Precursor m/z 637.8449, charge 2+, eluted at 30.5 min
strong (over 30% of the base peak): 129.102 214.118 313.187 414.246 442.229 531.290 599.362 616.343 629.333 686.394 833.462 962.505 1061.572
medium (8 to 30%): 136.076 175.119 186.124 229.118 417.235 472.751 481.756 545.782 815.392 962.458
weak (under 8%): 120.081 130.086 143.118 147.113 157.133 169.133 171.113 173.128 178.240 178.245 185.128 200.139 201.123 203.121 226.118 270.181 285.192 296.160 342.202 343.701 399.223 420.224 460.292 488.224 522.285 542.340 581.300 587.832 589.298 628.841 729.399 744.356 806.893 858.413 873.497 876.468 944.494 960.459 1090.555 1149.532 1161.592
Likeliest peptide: IAKFAFDYATK
Certainty: 98%
Elemental formula: C62H91N13O16
Intensity explained: 19%
Peak assignments: {"parent-NH3++": 629.333, "y1-H2O": 129.102, "immonium Y": 136.076, "y8": 962.458, "y7": 815.392, "y9++": 545.782, "immonium F": 120.081, "y9": 1090.555, "y10++": 581.300, "y6": 744.356, "parent-H2O++": 628.841, "y1": 147.113, "b4": 460.292, "a2": 157.133, "b2": 185.128, "y1-NH3": 130.086, "y10": 1161.592}

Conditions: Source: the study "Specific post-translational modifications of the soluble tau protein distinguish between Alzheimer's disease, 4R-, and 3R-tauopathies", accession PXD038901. Origin (species): Homo sapiens. Sample details: material: post mortem brain cortex. Protein digestion was performed with trypsin. Acquired on Orbitrap Fusion Lumos with HCD.